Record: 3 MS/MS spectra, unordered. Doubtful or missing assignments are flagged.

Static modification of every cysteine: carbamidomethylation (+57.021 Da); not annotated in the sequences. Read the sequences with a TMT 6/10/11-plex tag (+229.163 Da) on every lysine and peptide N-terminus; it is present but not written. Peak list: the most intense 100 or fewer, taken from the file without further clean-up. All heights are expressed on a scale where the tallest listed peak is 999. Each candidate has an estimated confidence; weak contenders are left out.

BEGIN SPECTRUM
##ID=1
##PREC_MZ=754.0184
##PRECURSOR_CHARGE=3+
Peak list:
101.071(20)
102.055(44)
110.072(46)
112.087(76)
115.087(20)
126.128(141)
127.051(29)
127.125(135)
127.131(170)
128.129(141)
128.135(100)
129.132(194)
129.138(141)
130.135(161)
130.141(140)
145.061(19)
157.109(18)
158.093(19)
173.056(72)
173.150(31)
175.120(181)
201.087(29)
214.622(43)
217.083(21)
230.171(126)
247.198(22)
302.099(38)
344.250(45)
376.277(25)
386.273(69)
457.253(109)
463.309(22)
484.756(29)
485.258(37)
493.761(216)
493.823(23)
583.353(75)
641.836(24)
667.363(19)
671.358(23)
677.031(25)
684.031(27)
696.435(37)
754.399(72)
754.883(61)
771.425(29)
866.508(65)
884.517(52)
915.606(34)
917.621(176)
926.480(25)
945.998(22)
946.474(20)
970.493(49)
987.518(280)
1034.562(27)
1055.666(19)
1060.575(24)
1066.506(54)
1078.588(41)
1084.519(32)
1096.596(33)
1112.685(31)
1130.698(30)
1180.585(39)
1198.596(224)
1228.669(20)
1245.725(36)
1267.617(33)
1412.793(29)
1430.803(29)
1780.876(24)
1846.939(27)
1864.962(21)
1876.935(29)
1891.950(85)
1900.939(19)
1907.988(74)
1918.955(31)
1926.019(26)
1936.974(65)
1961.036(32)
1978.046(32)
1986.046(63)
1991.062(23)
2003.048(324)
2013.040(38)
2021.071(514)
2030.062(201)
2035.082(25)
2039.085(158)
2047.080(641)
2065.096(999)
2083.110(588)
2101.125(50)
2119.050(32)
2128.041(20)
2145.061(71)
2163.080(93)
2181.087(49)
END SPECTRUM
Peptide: RQS[Phospho]LTS[Phospho]PDSQSARPANR, probability 0.40; else RQS[Phospho]LTSPDS[Phospho]QSARPANR, probability 0.25; else RQSLT[Phospho]S[Phospho]PDSQSARPANR, probability 0.10; else RQSLT[Phospho]SPDS[Phospho]QSARPANR, probability 0.05
Positional isomers that this scan does not fully resolve.
Ion assignments for the first candidate: 175.12: y1, 457.25: y4, 771.43: y7, 493.76: y9(2+), 1198.60: y11, 386.27: b1, 157.11: y1-H2O, 158.09: y1-NH3, 667.36: y6-NH3, 484.76: y9-H2O(2+), 1084.52: y10-NH3, 1180.59: y11-H2O, 1267.62: y12-H3PO4, 583.35: b3-H3PO4, 696.44: b4-H3PO4, 101.07: imm(Q), 112.09: imm(R-NH3), 230.17: tag ion, 126.13: tag reporter, 127.13: tag reporter, 127.13: tag reporter, 128.13: tag reporter, 128.14: tag reporter, 129.13: tag reporter, 129.14: tag reporter, 130.14: tag reporter, 130.14: tag reporter

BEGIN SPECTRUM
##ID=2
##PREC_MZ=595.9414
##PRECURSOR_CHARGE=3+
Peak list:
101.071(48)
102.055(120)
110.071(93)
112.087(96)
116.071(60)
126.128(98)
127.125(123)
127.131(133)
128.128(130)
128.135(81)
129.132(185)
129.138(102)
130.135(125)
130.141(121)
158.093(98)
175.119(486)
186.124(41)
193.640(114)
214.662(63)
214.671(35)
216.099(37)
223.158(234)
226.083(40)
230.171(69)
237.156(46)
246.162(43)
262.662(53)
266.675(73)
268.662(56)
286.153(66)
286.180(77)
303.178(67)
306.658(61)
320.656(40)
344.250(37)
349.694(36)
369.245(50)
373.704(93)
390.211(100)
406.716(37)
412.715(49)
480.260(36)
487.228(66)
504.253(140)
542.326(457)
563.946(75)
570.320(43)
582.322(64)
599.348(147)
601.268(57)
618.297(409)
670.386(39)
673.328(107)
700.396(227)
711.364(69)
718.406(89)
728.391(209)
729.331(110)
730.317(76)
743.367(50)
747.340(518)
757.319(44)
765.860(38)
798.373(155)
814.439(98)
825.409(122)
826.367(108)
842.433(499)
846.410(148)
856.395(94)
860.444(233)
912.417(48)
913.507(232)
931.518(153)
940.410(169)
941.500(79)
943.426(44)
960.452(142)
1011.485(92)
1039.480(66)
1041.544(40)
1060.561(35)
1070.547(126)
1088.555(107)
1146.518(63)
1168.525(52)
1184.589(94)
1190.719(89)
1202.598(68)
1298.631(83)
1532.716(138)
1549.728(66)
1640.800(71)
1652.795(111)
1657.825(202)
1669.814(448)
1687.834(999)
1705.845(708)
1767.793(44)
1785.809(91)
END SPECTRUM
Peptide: RSS[Phospho]GENVENNSQR, probability 0.95; else RS[Phospho]SGENVENNSQR, probability 0.05
Positional isomers that this scan does not fully resolve.
Ion assignments for the first candidate: 175.12: y1, 303.18: y2, 390.21: y3, 504.25: y4, 618.30: y5, 747.34: y6, 846.41: y7, 960.45: y8, 1146.52: y10, 193.64: b1(2+), 237.16: b2(2+), 320.66: b3(2+), 826.37: b5, 940.41: b6, 1039.48: b7, 1168.53: b8, 158.09: y1-NH3, 286.15: y2-NH3, 487.23: y4-NH3, 601.27: y5-NH3, 729.33: y6-H2O, 730.32: y6-NH3, 943.43: y8-NH3, 542.33: b3-H3PO4, 599.35: b4-H3PO4, 728.39: b5-H3PO4, 842.43: b6-H3PO4, 941.50: b7-H3PO4, 1070.55: b8-H3PO4, 1184.59: b9-H3PO4, 1298.63: b10-H3PO4, 798.37: a5, 912.42: a6, 1011.49: a7, 1785.81: parent, 216.10: int. SQ, 101.07: imm(Q), 102.06: imm(E), 112.09: imm(R-NH3), 230.17: tag ion, 126.13: tag reporter, 127.13: tag reporter, 127.13: tag reporter, 128.13: tag reporter, 128.14: tag reporter, 129.13: tag reporter, 129.14: tag reporter, 130.14: tag reporter, 130.14: tag reporter

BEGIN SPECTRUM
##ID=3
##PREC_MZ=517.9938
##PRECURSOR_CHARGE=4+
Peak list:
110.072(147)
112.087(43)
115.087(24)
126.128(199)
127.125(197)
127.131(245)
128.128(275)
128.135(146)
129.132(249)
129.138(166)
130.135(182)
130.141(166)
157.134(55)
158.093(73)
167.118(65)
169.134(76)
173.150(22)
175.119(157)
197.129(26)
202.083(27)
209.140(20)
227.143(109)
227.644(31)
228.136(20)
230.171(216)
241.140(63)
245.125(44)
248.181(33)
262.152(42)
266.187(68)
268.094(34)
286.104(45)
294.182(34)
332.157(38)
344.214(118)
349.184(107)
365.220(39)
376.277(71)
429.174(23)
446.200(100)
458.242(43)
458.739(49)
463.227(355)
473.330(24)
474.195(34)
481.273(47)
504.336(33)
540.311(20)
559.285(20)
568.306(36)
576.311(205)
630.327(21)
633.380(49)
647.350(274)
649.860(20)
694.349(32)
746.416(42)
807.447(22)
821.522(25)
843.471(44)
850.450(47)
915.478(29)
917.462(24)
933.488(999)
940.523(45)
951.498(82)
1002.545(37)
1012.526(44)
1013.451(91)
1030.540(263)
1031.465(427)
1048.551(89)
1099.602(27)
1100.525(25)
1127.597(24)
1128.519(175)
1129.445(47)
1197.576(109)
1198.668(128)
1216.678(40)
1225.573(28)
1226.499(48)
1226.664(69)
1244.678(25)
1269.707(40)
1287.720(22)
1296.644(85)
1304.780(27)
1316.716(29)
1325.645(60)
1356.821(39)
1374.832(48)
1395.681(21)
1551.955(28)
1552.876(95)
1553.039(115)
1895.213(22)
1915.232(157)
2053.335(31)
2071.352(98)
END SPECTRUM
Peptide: NHSGS[Phospho]RT[Phospho]PPVALNSSR, probability 0.90; else NHS[Phospho]GSRT[Phospho]PPVALNSSR, probability 0.10
Positional isomers that this scan does not fully resolve.
Ion assignments for the first candidate: 175.12: y1, 262.15: y2, 349.18: y3, 463.23: y4, 576.31: y5, 647.35: y6, 746.42: y7, 843.47: y8, 940.52: y9, 344.21: b1, 481.27: b2, 241.14: b2(2+), 568.31: b3, 1129.45: b7, 1226.50: b8, 158.09: y1-NH3, 245.13: y2-NH3, 332.16: y3-NH3, 446.20: y4-NH3, 559.29: y5-NH3, 630.33: y6-NH3, 694.35: b5-H3PO4, 850.45: b6-H3PO4, 1031.47: b7-H3PO4, 1128.52: b8-H3PO4, 1225.57: b9-H3PO4, 1395.68: b11-H3PO4, 540.31: a3, 294.18: int. PPV, 365.22: int. PPVA, 110.07: imm(H), 112.09: imm(R-NH3), 230.17: tag ion, 126.13: tag reporter, 127.13: tag reporter, 127.13: tag reporter, 128.13: tag reporter, 128.14: tag reporter, 129.13: tag reporter, 129.14: tag reporter, 130.14: tag reporter, 130.14: tag reporter

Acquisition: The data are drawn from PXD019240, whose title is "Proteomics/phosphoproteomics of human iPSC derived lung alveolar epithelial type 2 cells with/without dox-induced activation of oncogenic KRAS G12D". The biological material was derived from Homo sapiens. Proteins were cut into peptides with trypsin. Mass spectrometer: Q Exactive HF-X. The software merged each recognised isotope cluster into one peak at charge 1.